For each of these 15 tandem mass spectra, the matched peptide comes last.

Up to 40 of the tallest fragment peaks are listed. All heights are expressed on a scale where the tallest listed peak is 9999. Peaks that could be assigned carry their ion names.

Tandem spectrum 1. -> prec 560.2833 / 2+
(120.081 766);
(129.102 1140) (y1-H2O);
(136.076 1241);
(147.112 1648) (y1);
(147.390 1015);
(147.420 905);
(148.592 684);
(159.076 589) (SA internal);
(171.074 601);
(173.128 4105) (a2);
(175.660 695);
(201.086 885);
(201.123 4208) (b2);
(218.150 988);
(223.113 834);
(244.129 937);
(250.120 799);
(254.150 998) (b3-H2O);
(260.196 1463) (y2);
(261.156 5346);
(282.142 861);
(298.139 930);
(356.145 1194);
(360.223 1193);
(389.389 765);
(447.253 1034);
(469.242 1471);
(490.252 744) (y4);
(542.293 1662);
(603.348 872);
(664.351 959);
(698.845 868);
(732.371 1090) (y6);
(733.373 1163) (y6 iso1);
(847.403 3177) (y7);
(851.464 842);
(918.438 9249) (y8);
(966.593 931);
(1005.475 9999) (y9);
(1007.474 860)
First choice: LSADEIDDLK selected as M+1 (confidence 99%)

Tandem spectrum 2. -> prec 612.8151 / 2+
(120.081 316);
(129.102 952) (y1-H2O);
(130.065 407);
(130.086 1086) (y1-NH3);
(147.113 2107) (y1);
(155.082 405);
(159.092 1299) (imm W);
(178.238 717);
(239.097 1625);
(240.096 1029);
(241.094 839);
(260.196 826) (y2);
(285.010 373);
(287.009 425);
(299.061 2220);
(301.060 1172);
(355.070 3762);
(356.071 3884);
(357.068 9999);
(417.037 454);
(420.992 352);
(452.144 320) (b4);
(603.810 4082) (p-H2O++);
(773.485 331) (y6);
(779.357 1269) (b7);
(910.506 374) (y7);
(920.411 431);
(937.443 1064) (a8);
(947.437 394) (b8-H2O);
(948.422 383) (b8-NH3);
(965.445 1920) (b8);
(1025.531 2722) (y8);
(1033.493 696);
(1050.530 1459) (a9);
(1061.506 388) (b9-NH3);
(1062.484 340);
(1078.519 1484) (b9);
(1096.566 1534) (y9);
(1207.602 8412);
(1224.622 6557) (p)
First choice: QADDIITWLK + a sodium ion in place of a proton (+21.982 Da) (site open) (confidence 90%)

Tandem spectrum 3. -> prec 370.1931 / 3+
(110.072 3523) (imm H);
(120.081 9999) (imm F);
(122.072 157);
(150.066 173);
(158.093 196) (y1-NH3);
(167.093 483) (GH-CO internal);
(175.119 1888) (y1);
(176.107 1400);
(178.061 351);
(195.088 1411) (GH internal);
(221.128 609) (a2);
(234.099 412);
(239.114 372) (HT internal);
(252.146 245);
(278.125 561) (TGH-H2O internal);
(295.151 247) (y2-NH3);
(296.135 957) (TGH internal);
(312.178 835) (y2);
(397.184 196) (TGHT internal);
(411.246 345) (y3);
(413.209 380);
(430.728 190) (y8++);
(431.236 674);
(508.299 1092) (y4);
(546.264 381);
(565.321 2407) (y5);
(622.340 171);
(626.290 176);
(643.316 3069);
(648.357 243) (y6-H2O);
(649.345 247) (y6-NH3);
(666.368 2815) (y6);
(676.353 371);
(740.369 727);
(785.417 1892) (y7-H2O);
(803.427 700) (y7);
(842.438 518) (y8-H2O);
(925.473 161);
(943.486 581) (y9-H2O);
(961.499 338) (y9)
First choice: FTGHTGPVHR (confidence 99%)

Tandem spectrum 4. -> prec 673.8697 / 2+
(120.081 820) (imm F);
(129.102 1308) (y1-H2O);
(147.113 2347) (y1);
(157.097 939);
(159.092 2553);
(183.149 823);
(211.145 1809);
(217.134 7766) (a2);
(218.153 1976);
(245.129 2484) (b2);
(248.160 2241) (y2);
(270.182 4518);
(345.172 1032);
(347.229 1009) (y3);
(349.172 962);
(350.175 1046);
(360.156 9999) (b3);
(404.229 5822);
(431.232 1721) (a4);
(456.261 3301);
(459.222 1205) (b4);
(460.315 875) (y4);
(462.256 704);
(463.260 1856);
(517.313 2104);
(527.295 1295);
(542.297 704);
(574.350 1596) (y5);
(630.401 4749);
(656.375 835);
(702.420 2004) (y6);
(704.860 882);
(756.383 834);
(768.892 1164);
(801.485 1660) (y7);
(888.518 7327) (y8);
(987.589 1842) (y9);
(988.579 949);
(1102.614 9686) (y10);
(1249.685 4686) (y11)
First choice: PFDVSVQNLVTK (confidence 99%)

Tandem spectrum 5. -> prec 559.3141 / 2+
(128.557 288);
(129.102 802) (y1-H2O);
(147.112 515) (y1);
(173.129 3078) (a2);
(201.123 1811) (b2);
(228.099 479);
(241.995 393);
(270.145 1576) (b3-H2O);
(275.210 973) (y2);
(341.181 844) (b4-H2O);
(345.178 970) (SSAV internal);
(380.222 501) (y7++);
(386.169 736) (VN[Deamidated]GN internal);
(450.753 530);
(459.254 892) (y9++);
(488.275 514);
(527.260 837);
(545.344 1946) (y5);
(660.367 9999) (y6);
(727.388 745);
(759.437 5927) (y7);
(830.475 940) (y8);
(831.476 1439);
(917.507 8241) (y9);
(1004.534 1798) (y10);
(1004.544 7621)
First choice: ISSAVN[Deamidated]GNVKK (confidence 98%)

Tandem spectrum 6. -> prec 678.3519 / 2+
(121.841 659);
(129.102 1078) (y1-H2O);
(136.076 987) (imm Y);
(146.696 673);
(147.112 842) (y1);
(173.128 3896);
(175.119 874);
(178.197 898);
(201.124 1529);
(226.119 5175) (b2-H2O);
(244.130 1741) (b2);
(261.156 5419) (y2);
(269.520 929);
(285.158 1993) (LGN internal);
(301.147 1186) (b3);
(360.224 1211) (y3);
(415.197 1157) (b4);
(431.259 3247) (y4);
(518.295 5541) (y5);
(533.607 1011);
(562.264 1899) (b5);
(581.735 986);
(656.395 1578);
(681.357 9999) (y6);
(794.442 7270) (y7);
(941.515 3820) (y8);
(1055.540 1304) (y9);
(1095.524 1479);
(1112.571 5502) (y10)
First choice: [Carbamyl]-SLGNFLYSAVNK (confidence 85%)

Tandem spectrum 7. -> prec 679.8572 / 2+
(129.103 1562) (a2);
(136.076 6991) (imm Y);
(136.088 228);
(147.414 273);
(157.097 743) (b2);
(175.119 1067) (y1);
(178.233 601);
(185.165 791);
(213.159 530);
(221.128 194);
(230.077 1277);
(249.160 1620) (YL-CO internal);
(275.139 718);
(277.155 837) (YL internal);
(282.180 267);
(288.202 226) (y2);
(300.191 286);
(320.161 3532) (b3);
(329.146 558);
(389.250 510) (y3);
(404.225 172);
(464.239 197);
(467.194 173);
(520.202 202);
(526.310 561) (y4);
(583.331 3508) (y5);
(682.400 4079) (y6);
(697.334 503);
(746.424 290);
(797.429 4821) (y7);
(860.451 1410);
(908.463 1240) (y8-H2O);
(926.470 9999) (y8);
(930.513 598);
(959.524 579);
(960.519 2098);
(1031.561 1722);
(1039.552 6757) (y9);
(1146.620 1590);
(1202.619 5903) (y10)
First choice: GVYLEDVGHTLR (confidence 99%)

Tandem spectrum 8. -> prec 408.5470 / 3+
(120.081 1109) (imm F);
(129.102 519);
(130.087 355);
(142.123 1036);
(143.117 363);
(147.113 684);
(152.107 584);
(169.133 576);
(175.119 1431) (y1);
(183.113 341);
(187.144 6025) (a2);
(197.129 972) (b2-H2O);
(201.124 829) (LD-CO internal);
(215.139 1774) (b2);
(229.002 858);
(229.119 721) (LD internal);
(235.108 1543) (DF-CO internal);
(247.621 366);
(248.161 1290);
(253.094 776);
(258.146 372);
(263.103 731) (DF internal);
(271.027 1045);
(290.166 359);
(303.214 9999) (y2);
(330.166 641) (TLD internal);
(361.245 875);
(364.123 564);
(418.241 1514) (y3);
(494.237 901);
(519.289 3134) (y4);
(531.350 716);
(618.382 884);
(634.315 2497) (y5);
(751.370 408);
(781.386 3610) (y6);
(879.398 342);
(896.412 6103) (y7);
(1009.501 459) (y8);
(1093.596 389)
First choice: LTLDFDTN[Deamidated]KR (confidence 99%)

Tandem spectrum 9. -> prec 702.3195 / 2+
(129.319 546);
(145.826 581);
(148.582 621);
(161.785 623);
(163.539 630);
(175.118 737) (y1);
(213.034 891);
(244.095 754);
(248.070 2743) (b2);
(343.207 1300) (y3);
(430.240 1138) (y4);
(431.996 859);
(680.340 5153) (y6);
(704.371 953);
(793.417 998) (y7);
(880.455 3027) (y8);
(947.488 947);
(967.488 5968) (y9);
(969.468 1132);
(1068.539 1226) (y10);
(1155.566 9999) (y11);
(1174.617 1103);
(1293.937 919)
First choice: SC[Carbamidomethyl]STSSLSYSPAR selected as M+1 (confidence 99%)

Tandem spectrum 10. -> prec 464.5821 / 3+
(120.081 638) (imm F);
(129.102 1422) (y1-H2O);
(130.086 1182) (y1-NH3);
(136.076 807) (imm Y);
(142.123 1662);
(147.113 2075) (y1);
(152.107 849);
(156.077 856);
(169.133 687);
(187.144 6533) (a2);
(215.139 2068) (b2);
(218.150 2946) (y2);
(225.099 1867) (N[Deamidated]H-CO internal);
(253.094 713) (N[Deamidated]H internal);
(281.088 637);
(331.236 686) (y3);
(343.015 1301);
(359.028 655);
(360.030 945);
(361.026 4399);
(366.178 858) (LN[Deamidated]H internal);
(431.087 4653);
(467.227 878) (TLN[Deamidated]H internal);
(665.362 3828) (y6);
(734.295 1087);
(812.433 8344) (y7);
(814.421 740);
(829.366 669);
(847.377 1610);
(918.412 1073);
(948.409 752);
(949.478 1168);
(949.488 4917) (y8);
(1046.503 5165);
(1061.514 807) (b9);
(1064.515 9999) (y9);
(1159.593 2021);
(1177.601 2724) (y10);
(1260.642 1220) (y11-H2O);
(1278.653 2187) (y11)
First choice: LTLN[Deamidated]HFGNYLAK (confidence 98%)

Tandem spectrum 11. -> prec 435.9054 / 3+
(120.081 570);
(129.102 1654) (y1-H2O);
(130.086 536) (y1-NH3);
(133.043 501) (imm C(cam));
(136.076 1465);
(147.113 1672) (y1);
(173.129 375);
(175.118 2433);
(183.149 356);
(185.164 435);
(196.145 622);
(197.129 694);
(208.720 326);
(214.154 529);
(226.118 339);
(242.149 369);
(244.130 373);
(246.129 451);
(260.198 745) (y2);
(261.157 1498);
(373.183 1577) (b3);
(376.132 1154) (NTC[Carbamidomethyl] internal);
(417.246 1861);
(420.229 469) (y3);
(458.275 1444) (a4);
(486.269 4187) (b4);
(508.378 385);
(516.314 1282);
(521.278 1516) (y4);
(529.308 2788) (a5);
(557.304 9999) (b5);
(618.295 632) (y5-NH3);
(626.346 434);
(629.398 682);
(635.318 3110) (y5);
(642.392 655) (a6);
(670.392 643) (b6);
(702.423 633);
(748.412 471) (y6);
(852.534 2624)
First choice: RESLALNTC[Carbamidomethyl]IK selected as M+1 (confidence 99%)

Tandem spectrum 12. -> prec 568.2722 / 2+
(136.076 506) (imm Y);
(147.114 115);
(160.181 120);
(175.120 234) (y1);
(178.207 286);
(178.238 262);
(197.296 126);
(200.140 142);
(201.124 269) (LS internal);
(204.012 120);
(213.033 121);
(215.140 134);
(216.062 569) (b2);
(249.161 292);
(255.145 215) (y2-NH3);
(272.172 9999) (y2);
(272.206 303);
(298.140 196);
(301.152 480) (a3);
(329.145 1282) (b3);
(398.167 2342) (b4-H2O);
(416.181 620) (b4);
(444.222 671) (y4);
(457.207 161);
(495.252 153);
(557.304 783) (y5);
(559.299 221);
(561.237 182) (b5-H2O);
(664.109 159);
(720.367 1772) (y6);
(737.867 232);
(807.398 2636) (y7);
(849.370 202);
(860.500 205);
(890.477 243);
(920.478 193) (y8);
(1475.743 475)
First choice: [Carbamyl]-GDLSYIGDPR (confidence 90%)

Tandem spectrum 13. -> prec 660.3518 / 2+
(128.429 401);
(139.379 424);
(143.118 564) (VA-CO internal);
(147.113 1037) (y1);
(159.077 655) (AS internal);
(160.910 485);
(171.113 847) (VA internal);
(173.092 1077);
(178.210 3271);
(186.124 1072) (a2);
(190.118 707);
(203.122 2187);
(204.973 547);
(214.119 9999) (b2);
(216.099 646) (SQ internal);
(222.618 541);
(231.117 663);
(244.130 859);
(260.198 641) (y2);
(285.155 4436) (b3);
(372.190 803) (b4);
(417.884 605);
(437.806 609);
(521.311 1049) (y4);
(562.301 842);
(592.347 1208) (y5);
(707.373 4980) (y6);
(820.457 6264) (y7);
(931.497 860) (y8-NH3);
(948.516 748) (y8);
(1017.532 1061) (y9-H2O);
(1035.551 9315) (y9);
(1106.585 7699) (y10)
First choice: [Carbamyl]-AVASQLDANFLK (confidence 85%)

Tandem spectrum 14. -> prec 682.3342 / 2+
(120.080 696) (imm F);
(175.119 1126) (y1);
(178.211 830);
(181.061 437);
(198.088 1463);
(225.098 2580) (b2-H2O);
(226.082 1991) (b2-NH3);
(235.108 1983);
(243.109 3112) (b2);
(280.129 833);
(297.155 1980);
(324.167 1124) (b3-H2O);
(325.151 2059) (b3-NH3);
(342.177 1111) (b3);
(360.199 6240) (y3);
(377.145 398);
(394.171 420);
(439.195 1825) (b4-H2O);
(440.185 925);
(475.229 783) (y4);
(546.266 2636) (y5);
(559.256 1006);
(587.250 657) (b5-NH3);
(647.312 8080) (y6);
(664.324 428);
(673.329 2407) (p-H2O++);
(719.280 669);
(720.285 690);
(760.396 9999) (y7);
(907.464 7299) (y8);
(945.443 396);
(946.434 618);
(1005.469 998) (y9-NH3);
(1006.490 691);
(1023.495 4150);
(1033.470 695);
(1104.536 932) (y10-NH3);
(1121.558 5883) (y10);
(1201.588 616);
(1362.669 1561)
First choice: QNVN[Deamidated]FLTADGQR (confidence 99%)

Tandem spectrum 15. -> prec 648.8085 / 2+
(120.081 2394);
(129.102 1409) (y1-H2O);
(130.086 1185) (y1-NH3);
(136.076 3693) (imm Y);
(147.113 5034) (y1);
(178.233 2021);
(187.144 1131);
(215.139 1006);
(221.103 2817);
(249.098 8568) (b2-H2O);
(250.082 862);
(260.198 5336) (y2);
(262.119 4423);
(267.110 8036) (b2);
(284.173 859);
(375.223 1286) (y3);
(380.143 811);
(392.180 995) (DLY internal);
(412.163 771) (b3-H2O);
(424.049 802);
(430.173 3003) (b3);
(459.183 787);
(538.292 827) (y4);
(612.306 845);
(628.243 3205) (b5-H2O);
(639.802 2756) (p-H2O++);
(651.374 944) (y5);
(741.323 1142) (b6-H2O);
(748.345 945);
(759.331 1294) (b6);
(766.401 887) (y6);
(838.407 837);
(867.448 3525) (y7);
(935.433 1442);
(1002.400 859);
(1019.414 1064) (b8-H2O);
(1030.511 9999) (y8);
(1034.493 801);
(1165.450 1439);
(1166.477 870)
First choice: EHYTDLYDIK (confidence 99%)

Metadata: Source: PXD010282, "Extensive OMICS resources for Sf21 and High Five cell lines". The study's record names Spodoptera frugiperda and Trichoplusia ni. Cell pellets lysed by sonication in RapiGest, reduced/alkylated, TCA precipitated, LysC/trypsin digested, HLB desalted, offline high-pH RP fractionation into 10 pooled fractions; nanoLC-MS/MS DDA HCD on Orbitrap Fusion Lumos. Protease: trypsin. Where isotope peaks gave a fragment's charge, it was converted to its singly charged m/z.